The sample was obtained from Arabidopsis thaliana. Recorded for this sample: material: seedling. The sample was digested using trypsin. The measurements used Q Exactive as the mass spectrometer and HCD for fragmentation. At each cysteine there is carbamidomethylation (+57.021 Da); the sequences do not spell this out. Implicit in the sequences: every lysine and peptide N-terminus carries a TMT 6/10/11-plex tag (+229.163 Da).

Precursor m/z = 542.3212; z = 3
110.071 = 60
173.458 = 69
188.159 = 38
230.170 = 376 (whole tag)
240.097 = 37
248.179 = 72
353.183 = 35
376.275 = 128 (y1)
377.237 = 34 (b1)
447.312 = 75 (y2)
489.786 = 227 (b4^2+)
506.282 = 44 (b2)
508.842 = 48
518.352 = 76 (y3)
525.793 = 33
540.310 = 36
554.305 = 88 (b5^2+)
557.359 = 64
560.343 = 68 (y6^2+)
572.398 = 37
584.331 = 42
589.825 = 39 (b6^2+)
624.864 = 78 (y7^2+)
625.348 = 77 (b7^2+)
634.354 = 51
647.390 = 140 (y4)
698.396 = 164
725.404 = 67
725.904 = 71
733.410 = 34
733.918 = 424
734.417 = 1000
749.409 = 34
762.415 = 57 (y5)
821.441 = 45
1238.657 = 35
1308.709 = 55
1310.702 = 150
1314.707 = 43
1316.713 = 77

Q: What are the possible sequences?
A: FEKDEAAK
Probability: 0.99

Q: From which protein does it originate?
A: (thale cress) hypothetical protein (AT9943_LOCUS7996, A0A7G2ECP5), residues 128 to 135; it is shared, with other genes numbering 2.